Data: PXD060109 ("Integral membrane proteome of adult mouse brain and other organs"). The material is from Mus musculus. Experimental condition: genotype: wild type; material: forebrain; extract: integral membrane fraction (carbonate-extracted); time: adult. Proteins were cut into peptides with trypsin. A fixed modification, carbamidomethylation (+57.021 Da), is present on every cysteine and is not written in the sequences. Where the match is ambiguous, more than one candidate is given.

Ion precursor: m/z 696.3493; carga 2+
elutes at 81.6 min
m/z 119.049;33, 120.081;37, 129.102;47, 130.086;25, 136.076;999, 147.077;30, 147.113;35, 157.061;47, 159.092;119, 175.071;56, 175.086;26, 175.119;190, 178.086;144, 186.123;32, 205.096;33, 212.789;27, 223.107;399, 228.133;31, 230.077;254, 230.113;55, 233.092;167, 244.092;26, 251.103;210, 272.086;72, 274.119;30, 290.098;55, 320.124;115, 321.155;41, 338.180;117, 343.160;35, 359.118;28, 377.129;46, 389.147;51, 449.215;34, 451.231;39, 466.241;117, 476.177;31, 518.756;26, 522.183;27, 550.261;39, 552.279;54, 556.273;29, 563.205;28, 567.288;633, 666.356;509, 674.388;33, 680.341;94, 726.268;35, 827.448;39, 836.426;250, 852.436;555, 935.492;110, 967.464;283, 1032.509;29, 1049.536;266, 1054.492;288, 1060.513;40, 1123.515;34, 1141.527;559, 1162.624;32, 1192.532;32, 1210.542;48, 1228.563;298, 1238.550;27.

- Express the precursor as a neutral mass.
  M = (m/z − 1.00728) × 2 = 1390.684 Da.

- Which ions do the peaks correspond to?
  175.119	y1 +R
451.231	y3 +FE
552.279	y4 +T
680.341	y5 +Q
836.426	y6 +K(+27.99)
935.492	y7 +V
1049.536	y8 +N
1162.624	y9 +I
230.077	b2 +DN
343.160	b3 +I
556.273	b5 +NV
1032.509	y8-NH3
120.081	F immonium

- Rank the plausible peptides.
  - DNINVK(+27.99)QTFER [90%]

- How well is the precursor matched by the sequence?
  The deviation from the calculated m/z of 696.3493 is 0.0 ppm.